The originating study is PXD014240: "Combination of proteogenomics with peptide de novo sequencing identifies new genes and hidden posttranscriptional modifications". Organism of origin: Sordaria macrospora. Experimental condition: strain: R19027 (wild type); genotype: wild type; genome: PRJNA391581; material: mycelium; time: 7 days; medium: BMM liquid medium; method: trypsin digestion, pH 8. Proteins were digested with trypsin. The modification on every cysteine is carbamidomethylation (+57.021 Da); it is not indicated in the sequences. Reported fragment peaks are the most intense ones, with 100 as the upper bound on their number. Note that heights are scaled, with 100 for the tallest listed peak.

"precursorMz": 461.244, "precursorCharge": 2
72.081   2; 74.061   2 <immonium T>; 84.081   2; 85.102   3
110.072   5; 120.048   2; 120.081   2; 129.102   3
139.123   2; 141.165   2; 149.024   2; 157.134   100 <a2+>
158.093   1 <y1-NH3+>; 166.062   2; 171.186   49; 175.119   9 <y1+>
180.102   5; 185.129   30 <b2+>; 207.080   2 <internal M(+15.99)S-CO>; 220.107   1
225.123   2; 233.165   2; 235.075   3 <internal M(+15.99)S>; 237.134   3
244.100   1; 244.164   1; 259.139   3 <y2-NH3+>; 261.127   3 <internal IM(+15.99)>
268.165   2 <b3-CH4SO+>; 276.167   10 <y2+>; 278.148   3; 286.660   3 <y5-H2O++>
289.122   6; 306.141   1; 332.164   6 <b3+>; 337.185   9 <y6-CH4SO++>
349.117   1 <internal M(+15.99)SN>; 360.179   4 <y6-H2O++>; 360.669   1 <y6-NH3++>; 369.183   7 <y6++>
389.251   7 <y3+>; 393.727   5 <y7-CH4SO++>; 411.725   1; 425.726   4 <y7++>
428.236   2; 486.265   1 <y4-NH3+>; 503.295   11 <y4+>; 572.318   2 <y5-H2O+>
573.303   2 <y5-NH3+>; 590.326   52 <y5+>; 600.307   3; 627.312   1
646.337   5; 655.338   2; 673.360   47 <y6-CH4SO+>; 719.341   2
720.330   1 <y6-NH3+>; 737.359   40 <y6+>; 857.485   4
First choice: AIM(+15.99)SNLTR (prob. 99%)
Modified residues: oxidation on M3
Monoisotopic mass: 920.4750 Da
Cleavages seen: 7 of 7
Precursor neutral mass: 920.473 Da
Order not fixed by the main ion series: none